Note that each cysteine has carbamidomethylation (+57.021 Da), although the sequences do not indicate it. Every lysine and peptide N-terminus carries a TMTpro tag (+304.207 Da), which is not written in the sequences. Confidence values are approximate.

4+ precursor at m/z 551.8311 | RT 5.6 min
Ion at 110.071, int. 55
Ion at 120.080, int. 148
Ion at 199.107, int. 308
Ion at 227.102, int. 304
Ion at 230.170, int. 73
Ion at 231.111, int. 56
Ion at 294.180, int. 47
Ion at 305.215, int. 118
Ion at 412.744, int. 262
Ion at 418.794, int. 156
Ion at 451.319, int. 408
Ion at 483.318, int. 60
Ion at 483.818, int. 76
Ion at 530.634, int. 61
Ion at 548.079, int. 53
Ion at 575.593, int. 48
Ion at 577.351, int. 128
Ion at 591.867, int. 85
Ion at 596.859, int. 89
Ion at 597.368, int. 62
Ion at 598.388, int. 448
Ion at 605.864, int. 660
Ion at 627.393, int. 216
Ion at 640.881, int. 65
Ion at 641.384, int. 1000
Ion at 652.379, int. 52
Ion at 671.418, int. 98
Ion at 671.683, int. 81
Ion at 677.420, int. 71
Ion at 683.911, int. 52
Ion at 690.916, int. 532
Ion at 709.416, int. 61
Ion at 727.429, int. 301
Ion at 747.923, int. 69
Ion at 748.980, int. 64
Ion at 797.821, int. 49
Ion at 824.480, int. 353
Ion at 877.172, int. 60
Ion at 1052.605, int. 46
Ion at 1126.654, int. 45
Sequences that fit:
#1 KVESTGAVPEFK | 99%
PTMs: only the fixed ones; Elemental formula: C82[13C]21H169N17[15N]6O28; Theoretical neutral mass: 2203.3034 Da; Source protein: Hydroxysteroid dehydrogenase-like protein 2 (HSDL2, Q6YN16); Organism: Homo sapiens; Measured neutral mass: 2203.295 Da
Ions assigned:
120.08: Imm-F
199.11: PE-CO internal
227.10: PE internal
305.22: tag ion
412.74: y4^2+
418.79: b2^2+
451.32: y1
483.32: b3^2+
577.35: b5^2+
596.86: b6-H2O^2+
598.39: y2
605.86: b6^2+
641.38: b7^2+
690.92: b8^2+
709.42: y3-H2O
727.43: y3
824.48: y4

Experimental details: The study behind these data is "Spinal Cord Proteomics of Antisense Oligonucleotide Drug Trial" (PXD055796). The sample analysed here came from Homo sapiens. Conditions of this sample: run type: fraction series; material: spinal cord tissue; extract: high-pH reversed-phase peptide fraction; fraction: 05. The digesting enzyme was trypsin. For these measurements the instrument was Orbitrap Astral and fragmentation was done by HCD.